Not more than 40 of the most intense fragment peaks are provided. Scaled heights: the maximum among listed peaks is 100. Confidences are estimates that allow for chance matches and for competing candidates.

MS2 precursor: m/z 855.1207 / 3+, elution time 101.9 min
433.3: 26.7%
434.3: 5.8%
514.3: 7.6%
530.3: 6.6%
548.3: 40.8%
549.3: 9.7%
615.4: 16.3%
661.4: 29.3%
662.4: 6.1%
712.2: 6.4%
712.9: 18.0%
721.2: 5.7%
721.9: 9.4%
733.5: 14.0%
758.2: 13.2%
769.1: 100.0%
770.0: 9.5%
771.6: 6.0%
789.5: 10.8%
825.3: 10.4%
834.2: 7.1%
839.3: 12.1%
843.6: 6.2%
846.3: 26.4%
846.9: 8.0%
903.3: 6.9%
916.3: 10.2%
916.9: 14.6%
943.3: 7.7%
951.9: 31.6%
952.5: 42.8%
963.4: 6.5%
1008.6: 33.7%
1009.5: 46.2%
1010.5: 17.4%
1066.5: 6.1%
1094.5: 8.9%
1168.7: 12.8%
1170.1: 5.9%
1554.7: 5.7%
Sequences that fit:
  (+229.16)-YSFEQQGVTATIYGGALDGK(+229.16), probability 0.90
Formula: C110[13C]8H181N25[15N]2O36; Matched intensity: 66%; Backbone bonds with an ion: 10 of 19; Precursor neutral mass: 2562.340 Da; Order not shown by the fragments: Y1-V8, T9-T11
Annotated peaks:
  433.3 y2
  434.3 y2 13C
  530.3 y3-H2O
  548.3 y3
  549.3 y3 13C
  661.4 y4
  662.4 y4 13C
  721.2 b11++
  769.1 b12-H2O++
  789.5 y6
  846.3 y7
  916.9 b15++
  951.9 b16++
  1008.6 b17++
  1009.5 y8
  1010.5 y8 13C
  1066.5 b18++
  1094.5 b19++
  1168.7 b8
  1554.7 b12

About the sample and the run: The sample was sourced from Paulinella chromatophora. Recorded for this sample: material: cells; channels: 10 differential centrifugation fractions plus whole cell lysate. Protease used: trypsin. Fragmentation: CID; instrument: Orbitrap Fusion Lumos. Low-resolution MS/MS; allow 0.5 m/z on fragment masses.